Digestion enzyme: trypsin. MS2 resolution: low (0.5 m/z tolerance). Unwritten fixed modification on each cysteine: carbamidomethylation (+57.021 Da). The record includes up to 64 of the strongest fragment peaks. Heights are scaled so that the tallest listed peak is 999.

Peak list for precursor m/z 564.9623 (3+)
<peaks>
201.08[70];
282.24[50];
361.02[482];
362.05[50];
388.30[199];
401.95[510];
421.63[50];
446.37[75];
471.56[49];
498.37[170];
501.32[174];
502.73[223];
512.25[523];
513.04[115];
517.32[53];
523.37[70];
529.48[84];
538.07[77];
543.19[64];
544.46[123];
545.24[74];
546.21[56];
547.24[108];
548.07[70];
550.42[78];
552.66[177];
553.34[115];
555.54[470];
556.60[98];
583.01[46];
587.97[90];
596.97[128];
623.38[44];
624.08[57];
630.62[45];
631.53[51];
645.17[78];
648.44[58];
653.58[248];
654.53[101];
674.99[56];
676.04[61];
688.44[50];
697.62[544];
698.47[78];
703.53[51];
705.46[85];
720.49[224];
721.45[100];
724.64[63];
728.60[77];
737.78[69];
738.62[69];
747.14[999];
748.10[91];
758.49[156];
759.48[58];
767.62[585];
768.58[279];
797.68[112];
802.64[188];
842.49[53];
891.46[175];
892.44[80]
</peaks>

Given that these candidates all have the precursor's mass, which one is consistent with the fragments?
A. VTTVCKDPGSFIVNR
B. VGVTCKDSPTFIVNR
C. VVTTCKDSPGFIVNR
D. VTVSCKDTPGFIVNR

D; VTVSCKDTPGFIVNR. The b and y ions that match come to 11 for A, 11 for B, 16 for C and 18 for D.

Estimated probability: 99%
Interpreted peaks:
- y3, 388.30
- y4, 501.32
- y5, 648.44
- y6, 705.46
- y7²⁺, 401.95
- y12²⁺, 697.62
- y13²⁺, 747.14
- y13³⁺, 498.37
- y14²⁺, 797.68
- b2, 201.08
- b5, 547.24
- b8, 891.46
- b8²⁺, 446.37
- b10²⁺, 523.37
- b11²⁺, 596.97
- b12²⁺, 653.58
- b3-H2O, 282.24
- b11-H2O²⁺, 587.97
- b8 13C, 892.44